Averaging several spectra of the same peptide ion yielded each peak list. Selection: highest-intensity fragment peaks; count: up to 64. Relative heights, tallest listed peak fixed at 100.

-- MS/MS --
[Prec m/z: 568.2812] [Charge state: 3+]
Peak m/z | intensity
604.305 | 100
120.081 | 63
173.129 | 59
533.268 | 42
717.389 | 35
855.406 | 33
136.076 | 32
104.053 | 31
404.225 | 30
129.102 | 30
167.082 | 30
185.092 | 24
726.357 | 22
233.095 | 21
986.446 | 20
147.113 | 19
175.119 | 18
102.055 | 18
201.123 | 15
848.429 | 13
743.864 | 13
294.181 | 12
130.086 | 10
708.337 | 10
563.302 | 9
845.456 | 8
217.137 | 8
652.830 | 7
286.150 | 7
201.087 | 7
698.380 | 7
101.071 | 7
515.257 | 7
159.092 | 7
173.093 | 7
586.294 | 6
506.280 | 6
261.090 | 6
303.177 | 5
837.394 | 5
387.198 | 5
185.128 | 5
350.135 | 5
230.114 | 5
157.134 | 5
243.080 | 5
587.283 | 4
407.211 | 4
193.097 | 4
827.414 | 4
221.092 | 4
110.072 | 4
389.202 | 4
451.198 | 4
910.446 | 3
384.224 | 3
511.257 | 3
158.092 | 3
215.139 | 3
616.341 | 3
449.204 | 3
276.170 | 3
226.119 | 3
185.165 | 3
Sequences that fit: {"KFMVGYEMLAETQR": "99%"}
Modifications: none; Calculated monoisotopic mass: 1701.8218 Da; Intensity explained: 68%; From protein: Galactose-1-phosphate uridylyltransferase (galT, P09148); Position in protein: 311-324
Peak identities: y1 +R at 175.119, y2 +Q at 303.177, y3 +T at 404.225, y4 +E at 533.268, y5 +A at 604.305, y6 +L at 717.389, y7 +M at 848.429, b2 +KF at 276.170, b3 +M at 407.211, b4 +V at 506.280, b5 +G at 563.302, b6 +Y at 726.357, b7 +E at 855.406, b8 +M at 986.446, y1-NH3 at 158.092, y2-NH3 at 286.150, y3-NH3 at 387.198, y4-H2O at 515.257, y5-H2O at 586.294, y5-NH3 at 587.283, b3-H2O at 389.202, b7-H2O at 837.394, a7 at 827.414, internal LA-CO at 157.134, internal AE-CO at 173.093, internal LA at 185.128, internal GY-CO at 193.097, internal AE at 201.087, internal GY at 221.092, internal TQ at 230.114, internal EM-CO at 233.095, internal EM-H2O at 243.080, internal EM at 261.090, internal GYE at 350.135, internal VGYE at 449.204, internal MVGY at 451.198, imm. Q at 101.071, imm. E at 102.055, imm. M at 104.053, imm. F at 120.081, imm. Y at 136.076

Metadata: Biological source: Escherichia coli. Fragmentation method: HCD.